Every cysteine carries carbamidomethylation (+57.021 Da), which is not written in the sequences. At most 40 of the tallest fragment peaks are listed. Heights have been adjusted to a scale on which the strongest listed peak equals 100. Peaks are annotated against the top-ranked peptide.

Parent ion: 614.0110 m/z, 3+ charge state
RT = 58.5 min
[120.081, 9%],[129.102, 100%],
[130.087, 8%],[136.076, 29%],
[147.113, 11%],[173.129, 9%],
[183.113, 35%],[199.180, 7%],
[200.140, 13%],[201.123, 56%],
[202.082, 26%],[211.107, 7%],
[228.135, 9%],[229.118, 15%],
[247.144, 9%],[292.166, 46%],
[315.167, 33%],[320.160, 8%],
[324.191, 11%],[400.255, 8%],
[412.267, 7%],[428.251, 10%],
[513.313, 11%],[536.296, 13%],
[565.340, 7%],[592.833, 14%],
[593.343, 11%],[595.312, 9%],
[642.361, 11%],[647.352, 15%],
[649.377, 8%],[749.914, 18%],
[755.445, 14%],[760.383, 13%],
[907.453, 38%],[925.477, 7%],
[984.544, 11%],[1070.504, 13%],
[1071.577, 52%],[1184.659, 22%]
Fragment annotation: y1-H2O+ (129.102) | y1-NH3+ (130.087) | y1+ (147.113) | a2+ (201.123) | b2-H2O+ (211.107) | b2+ (229.118) | LSN internal (315.167) | b3-H2O+ (324.191) | y3+ (412.267) | LSNI internal (428.251) | y4+ (513.313) | y9++ (536.296) | y10++ (592.833) | y5+ (642.361) | y11++ (649.377) | y13++ (749.914) | y6+ (755.445) | y8+ (984.544) | y9+ (1071.577) | y10+ (1184.659)
Assignment: EVLSNIISTQIETHKK
Confidence: 99%
Formula: C80H138N22O27 | Error: +0.5 ppm | Intensity explained: 58% | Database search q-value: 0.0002 | Measured neutral mass: 1839.011 Da

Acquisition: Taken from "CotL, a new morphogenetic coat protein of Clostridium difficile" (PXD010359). The biological material was derived from Clostridioides difficile 630. The sample: strain: 630; material: spores; extract: total spore proteins, urea 8 M. Proteins were cut into peptides with trypsin. Instrument = Q Exactive HF; fragmentation = HCD.